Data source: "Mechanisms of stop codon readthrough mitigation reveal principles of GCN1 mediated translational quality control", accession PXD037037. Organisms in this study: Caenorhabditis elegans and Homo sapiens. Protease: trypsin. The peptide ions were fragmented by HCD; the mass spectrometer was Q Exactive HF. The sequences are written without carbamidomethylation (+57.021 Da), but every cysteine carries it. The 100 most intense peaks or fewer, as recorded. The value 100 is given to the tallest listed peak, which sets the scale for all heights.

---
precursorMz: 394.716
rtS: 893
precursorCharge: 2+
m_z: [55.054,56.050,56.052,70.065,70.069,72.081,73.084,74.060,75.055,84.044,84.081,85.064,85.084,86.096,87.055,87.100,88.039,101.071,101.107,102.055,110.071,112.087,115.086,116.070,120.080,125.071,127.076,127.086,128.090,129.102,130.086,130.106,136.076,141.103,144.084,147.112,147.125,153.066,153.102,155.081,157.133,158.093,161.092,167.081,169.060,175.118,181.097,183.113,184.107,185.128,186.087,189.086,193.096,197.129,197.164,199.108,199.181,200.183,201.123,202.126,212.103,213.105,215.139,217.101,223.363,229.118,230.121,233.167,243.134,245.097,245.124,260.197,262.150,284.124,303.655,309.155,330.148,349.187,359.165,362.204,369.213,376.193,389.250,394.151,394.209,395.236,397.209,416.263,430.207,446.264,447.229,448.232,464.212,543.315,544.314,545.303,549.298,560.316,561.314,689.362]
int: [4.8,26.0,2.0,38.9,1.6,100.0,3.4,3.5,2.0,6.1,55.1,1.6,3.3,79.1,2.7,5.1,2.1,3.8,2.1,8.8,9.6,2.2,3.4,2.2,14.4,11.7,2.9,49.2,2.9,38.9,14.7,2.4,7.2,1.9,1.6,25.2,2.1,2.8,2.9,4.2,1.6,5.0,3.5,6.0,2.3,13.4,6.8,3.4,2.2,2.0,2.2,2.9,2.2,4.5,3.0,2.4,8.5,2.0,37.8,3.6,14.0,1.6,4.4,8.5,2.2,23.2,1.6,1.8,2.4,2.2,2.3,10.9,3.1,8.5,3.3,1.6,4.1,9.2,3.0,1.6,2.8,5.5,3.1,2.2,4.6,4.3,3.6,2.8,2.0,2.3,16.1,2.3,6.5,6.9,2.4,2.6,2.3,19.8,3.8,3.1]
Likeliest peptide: VEIANSR (99%)
Chemical formula: C32H57N11O12; Calculated mass: 787.4188 Da; Matched intensity: 40%; Cleavages seen: 6 of 6; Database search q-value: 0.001; Protein: Junctophilin-1 (JPH1, Q9HDC5); Position in protein: 374-380; Stretches of unproven order: none
Peak identities: 72.081 -> immonium V; 73.084 -> immonium V iso1; 84.044 -> immonium E-H2O; 86.096 -> immonium L/I; 87.055 -> immonium N; 87.100 -> immonium L/I iso1; 102.055 -> immonium E; 112.087 -> immonium R-NH3; 158.093 -> y1-NH3; 175.118 -> y1; 201.123 -> a2; 202.126 -> a2 iso1; 229.118 -> b2; 230.121 -> b2 iso1; 245.124 -> y2-NH3; 262.150 -> y2; 359.165 -> y3-NH3; 376.193 -> y3; 430.207 -> y4-NH3; 447.229 -> y4; 448.232 -> y4 iso1; 560.316 -> y5; 561.314 -> y5 iso1; 689.362 -> y6